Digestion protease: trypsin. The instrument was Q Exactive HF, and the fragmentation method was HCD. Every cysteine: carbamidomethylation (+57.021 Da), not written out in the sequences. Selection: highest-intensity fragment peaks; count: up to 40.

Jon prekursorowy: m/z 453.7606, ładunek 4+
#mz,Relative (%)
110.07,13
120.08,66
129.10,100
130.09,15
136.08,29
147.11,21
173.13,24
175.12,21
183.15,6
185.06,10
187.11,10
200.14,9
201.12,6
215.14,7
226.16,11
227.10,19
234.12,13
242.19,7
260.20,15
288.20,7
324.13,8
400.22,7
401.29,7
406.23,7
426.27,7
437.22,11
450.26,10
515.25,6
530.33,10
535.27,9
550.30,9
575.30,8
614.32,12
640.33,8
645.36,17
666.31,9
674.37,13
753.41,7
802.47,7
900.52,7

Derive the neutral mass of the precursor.
Subtract 1.00728 from the m/z and multiply the result by 4: 1811.013 Da.

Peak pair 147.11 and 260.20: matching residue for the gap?
Gap: 113.09 | Match: leucine or isoleucine (L/I) | Residue mass: 113.08

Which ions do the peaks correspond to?
147.11 y1 +K | 260.20 y2 +I | 575.30 y5 +EGE | 674.37 y6 +V | 802.47 y7 +K | 450.26 y8^2 +P | 400.22 b4 | 614.32 b6 +VD | 129.10 y1-H2O | 130.09 y1-NH3 | 242.19 y2-H2O

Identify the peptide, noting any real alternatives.
  VKGDVDVSLPKVEGEIK (99%)

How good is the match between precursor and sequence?
Using the theoretical m/z of 453.7583, one obtains an error of +5.1 ppm.